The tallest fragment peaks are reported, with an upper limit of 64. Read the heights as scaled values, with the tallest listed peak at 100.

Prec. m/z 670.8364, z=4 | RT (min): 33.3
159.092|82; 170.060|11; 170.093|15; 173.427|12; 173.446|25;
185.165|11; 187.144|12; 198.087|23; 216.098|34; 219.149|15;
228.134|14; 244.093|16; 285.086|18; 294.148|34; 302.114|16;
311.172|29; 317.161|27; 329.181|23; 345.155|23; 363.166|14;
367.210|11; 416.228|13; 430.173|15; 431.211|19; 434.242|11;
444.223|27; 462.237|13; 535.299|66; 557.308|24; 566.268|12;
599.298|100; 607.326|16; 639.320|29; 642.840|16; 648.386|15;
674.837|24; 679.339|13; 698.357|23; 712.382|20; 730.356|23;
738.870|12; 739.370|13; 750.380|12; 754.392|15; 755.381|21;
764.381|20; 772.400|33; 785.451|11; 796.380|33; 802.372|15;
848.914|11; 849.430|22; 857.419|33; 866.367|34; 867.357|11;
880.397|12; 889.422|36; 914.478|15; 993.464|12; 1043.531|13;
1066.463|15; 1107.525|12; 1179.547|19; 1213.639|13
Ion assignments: y2 = 294.148, y3 = 431.211, y5 = 599.298, y6 = 712.382, y9 = 1107.525, y11++ = 639.320, y12++ = 674.837, y13++ = 738.870, y14++ = 796.380, y15++ = 889.422, b3 = 216.098, b4 = 363.166, b5 = 462.237, y3-CH4SO = 367.210, y5-CH4SO = 535.299, y6-CH4SO = 648.386, y9-CH4SO = 1043.531, y11-CH4SO = 1213.639, y12-CH4SO++ = 642.840, y13-NH3++ = 730.356, y14-CH4SO++ = 764.381, y15-CH4SO++ = 857.419, b3-H2O = 198.087, b4-H2O = 345.155, b5-H2O = 444.223, b6-H2O = 557.308, b8-H2O = 772.400, a5 = 434.242, int(LN) = 228.134, int(DQ) = 244.093, int(WD) = 302.114, int(LNT-H2O) = 311.172, int(LNT) = 329.181, int(WDQ) = 430.173, imm W = 159.092, y13++ iso1 = 739.370
Best candidate: GGTFVLNTIWDQAGLEEHLPAHM[Oxidation]K
Reliability: almost certain
Theoretical neutral mass: 2679.3115 Da
Mass error: +1.9 ppm
Bonds covered: 13 of 23
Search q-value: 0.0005
Protein's organism: Clostridioides difficile
Observed mass: 2679.316 Da

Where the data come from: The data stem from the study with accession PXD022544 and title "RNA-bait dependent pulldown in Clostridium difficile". Species sampled: Clostridioides difficile 630. enzyme=trypsin. These are HCD spectra acquired on Orbitrap Fusion.